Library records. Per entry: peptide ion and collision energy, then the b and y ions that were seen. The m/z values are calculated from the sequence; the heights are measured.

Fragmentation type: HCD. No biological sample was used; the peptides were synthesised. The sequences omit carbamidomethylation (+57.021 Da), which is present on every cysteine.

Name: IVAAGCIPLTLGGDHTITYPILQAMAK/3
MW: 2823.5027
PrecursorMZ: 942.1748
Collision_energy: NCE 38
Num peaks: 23
147.1128 12 y1
213.1598 100 b2
218.1499 23 y2
284.1969 52 b3
349.1904 23 y3
355.2340 7 b4
412.2554 2 b5
420.2275 29 y4
436.2571 4 y8++
548.2861 16 y5
572.2861 7 b6
661.3702 18 y6
685.3702 3 b7
871.5070 37 y8
965.5088 6 y18++
1034.5703 7 y9
1070.5771 15 y20++
1135.6180 10 y10
1248.7020 5 y11
1349.7498 5 y12
1486.8086 4 y13
1658.8571 2 y15
1715.8785 4 y16

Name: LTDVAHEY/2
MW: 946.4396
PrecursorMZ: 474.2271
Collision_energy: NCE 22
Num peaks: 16
182.0812 3 y1
215.1390 42 b2
311.1237 1 y2
330.1660 7 b3
367.1612 1 y6++
383.6901 2 b7++
417.6851 5 y7++
429.2344 3 b4
448.1827 6 y3
500.2715 1 b5
519.2198 16 y4
618.2882 12 y5
637.3304 2 b6
733.3151 100 y6
766.3730 3 b7
834.3629 50 y7

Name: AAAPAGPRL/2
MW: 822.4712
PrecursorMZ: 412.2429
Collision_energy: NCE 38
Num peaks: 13
132.1019 1 y1
143.0815 67 b2
214.1186 5 b3
288.2030 1 y2
305.6872 31 y6++
341.2057 1 y7++
382.2085 2 b5
385.2558 6 y3
442.2773 50 y4
513.3143 100 y5
610.3671 65 y6
681.4042 12 y7
752.4413 2 y8

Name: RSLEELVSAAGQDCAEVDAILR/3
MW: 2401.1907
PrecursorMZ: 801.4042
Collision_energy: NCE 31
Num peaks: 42
175.1190 33 y1
288.2030 44 y2
308.1585 4 b5++
357.2245 4 b3
364.7005 22 b6++
401.2871 21 y3
414.2347 31 b7++
457.7507 24 b8++
472.3242 54 y4
486.2671 13 b4
493.2693 6 b9++
523.7686 5 y9++
528.7878 13 b10++
557.2986 5 b11++
581.2820 2 y10++
587.3511 76 y5
615.3097 60 b5
645.3113 4 y11++
673.8221 3 y12++
678.8413 4 b13++
686.4196 74 y6
728.3937 98 b6
744.8592 3 y14++
788.3752 3 y15++
794.3752 2 b15++
815.4622 86 y7
827.4622 100 b7
886.4993 80 y8
894.4515 4 y17++
914.4942 36 b8
985.5313 67 b9
1046.5299 59 y9
1056.5684 63 b10
1113.5898 26 b11
1161.5569 75 y10
1241.6484 15 b12
1289.6155 16 y11
1346.6368 42 y12
1356.6754 13 b13
1417.6740 16 y13
1488.7111 4 y14
1575.7432 6 y15

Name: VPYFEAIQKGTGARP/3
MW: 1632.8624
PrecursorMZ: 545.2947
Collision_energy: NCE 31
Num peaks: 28
116.0706 2 y1
197.1284 13 b2
272.1717 2 y2
343.2088 1 y3
343.7008 8 y7++
360.1918 3 b3
400.2303 9 y4
407.7301 5 y8++
464.2722 5 y9++
499.7907 20 y10++
501.2780 11 y5
507.2602 2 b4
558.2994 63 y6
564.3120 26 y11++
636.3028 2 b5
637.8462 100 y12++
686.3944 28 y7
707.3399 6 b6
719.3779 91 y13++
759.9068 1 b14++
767.9042 43 y14++
814.4530 23 y8
820.4240 2 b7
927.5370 8 y9
948.4825 1 b8
998.5742 8 y10
1127.6167 6 y11
1274.6852 2 y12